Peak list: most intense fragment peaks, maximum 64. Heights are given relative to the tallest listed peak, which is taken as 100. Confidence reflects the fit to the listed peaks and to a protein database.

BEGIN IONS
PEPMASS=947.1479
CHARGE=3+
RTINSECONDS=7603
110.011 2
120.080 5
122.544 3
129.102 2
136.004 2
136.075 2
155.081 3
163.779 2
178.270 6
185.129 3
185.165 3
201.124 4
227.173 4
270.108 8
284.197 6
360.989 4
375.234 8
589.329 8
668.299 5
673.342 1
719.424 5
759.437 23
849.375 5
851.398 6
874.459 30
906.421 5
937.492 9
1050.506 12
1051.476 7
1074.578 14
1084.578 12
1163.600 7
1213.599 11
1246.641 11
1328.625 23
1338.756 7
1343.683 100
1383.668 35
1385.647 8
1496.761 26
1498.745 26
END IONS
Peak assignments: y3 +SLR = 375.23, y5 +VD = 589.33, y7 +AV = 759.44, y8 +D = 874.46, y10 +SI = 1074.58, y12 +GD = 1246.64, y13 +P = 1343.68, b2 +AL = 185.13, b9 = 1050.51, b10 +L = 1163.60, b12 +YG = 1383.67, b13 +I = 1496.76, b6-NH3 = 668.30, PG internal = 155.08, SI internal = 201.12, PGD internal = 270.11, imm Y = 136.08
Peptide call: ALQAWDIDHLYGIPGDSIDAVVDSLR
How sure: 0.90
Modifications: none
Chemical formula: C127H195N33O41
Explained intensity: 65%
Backbone bonds with an ion: 11 of 25
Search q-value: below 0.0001
Order not fixed by the main ion series: A1-L2, Q3-H9, Y11-G12, G15-D16, S17-I18, A20-V21, V22-D23, S24-R26

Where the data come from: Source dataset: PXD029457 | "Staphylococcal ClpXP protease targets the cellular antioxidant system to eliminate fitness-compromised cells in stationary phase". The analysed material came from Staphylococcus aureus. Peptides were produced with trypsin as the protease. Recorded on Orbitrap Fusion Lumos.